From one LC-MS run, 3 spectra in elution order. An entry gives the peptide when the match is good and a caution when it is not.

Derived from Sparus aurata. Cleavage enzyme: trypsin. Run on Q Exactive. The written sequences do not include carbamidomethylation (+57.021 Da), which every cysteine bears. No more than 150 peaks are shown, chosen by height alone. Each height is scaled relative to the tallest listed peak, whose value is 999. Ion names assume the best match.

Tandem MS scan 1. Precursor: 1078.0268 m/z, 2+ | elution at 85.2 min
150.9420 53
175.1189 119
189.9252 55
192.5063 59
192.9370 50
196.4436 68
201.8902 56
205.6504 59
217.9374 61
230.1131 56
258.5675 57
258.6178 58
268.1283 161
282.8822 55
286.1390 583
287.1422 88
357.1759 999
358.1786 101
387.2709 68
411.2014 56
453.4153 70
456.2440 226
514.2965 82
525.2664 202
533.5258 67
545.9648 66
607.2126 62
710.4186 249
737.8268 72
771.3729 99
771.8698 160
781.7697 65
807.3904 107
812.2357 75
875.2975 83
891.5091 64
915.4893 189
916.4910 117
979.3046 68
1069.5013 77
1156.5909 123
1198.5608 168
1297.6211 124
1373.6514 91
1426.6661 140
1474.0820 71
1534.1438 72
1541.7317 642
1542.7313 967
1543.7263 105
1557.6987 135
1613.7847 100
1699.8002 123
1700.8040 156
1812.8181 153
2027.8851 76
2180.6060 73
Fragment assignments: 175.1189 (y1) | 268.1283 (b3-H2O) | 286.1390 (b3) | 287.1422 (b3+i) | 357.1759 (b4) | 358.1786 (b4+i) | 387.2709 (y3) | 456.2440 (b5) | 525.2664 (b6-H2O) | 771.3729 (y16²⁺) | 771.8698 (y16²⁺+i) | 915.4893 (y9) | 916.4910 (y9+i) | 1069.5013 (prec-NH3²⁺) | 1156.5909 (y12) | 1373.6514 (y14) | 1426.6661 (y15-H2O) | 1541.7317 (y16) | 1542.7313 (y16+i) | 1543.7263 (y16+2i) | 1699.8002 (y18) | 1700.8040 (y18+i)
Possible sequences:
* (ac)-ATAAVSAPAGCGPSPGSGTELVR (prob. 0.90)

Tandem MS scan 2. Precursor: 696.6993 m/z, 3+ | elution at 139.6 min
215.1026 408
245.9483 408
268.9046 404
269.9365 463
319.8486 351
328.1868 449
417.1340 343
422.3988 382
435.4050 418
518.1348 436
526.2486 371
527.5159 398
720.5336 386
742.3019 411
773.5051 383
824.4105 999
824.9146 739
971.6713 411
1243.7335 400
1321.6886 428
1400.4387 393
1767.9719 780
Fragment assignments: 215.1026 (b2) | 328.1868 (b3) | 824.4105 (y15²⁺) | 824.9146 (y15²⁺+i)
Possible sequences:
* VDLLGQAYDELGQLAGNRR (prob. 0.60)

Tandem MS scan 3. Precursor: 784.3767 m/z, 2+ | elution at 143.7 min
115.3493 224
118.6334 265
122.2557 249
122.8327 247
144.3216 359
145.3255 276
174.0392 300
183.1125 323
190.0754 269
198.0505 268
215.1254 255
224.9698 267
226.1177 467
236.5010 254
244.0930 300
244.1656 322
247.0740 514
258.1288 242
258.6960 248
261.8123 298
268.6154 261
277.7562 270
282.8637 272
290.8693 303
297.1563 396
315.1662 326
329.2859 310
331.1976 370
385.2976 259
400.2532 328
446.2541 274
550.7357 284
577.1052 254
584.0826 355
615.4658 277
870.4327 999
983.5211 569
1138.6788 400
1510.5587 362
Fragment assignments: 183.1125 (a2) | 244.1656 (y2) | 331.1976 (y3) | 870.4327 (y8) | 983.5211 (y9)
Possible sequences:
* (pyro)-QVMDQITSGFFSPK (prob. 0.90)